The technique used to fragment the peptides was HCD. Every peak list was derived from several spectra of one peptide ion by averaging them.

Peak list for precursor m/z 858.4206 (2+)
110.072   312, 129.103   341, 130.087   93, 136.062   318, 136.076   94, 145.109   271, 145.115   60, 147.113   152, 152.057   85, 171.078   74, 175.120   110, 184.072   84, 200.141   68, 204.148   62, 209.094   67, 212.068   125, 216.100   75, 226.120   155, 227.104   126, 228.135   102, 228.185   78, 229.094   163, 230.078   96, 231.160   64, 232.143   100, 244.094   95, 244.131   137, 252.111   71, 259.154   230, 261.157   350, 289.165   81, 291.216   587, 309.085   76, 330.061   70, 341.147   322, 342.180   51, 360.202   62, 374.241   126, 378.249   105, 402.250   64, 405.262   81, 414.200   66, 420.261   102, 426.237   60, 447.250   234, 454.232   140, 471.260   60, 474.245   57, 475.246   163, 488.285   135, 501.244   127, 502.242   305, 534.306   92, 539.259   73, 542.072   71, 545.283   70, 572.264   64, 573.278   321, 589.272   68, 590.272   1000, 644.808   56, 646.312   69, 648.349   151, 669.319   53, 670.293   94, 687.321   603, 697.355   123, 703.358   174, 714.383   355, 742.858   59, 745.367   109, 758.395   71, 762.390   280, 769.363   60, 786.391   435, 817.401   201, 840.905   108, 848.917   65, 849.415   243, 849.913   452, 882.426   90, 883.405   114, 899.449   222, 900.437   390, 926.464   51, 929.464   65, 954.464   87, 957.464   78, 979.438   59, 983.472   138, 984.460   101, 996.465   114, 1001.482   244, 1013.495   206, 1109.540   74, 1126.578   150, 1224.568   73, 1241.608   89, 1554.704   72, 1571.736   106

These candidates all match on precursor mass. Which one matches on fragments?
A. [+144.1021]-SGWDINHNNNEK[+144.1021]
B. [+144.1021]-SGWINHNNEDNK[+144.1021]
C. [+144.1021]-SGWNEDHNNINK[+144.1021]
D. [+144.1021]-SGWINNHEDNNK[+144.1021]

The answer is A.

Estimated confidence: firm
Peaks accounted for: imm H = 110.072, tag ion = 145.109, a1+ = 204.148, b1+ = 232.143, b2+ = 289.165, y1+ = 291.216, y2-H2O+ = 402.250, y2+ = 420.261, a3+ = 447.250, b3+ = 475.246, y3+ = 534.306, b4-H2O+ = 572.264, b4+ = 590.272, y4+ = 648.349, b5+ = 703.358, y11++ = 742.858, y5-NH3+ = 745.367, y5+ = 762.390, b6+ = 817.401, p-H2O++ = 849.415, p-NH3++ = 849.913, y6-NH3+ = 882.426, y6+ = 899.449, a7+ = 926.464, b7+ = 954.464, y7-NH3+ = 996.465, y7+ = 1013.495, y8+ = 1126.578, y9+ = 1241.608